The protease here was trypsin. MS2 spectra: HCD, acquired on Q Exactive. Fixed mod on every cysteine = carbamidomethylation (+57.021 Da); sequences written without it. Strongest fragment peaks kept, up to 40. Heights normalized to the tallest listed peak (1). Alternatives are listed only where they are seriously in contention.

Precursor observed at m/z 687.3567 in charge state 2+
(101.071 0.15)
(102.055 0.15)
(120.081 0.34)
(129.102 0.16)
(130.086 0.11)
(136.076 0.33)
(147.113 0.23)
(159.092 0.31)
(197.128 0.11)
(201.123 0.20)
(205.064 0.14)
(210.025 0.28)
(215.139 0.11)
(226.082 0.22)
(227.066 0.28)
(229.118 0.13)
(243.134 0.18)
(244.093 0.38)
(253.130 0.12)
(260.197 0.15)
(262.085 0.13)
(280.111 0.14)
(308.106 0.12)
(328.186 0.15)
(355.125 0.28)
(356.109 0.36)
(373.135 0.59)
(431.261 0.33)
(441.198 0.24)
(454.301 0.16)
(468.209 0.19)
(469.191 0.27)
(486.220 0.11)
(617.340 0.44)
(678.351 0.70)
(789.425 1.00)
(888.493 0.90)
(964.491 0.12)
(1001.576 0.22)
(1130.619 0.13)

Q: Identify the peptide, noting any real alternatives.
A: QDEIVTAWGNLK (confidence 99%)

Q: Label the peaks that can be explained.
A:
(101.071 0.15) a1
(102.055 0.15) E immonium
(120.081 0.34) n/a
(129.102 0.16) y1-H2O
(130.086 0.11) y1-NH3
(136.076 0.33) n/a
(147.113 0.23) y1
(159.092 0.31) W immonium
(197.128 0.11) n/a
(201.123 0.20) internal-VT
(205.064 0.14) n/a
(210.025 0.28) n/a
(215.139 0.11) internal-EI-CO
(226.082 0.22) b2-H2O
(227.066 0.28) b2-NH3
(229.118 0.13) n/a
(243.134 0.18) internal-EI
(244.093 0.38) b2
(253.130 0.12) n/a
(260.197 0.15) y2
(262.085 0.13) n/a
(280.111 0.14) n/a
(308.106 0.12) n/a
(328.186 0.15) n/a
(355.125 0.28) b3-H2O
(356.109 0.36) b3-NH3
(373.135 0.59) b3
(431.261 0.33) y4
(441.198 0.24) n/a
(454.301 0.16) n/a
(468.209 0.19) b4-H2O
(469.191 0.27) b4-NH3
(486.220 0.11) b4
(617.340 0.44) y5
(678.351 0.70) prec-H2O(2+)
(789.425 1.00) y7
(888.493 0.90) y8
(964.491 0.12) n/a
(1001.576 0.22) y9
(1130.619 0.13) y10

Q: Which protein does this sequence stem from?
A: Spectrin alpha chain (PLOB_00023024, A0ABN8NM60), residues 339 to 350.

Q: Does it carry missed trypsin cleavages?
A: The peptide contains none.

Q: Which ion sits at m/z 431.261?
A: Peak m/z 431.261 -> y4: the last 4 residues (GNLK), charge 1+.

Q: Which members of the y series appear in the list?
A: y1, y2, y4, y5, y7, y8, y9 and y10.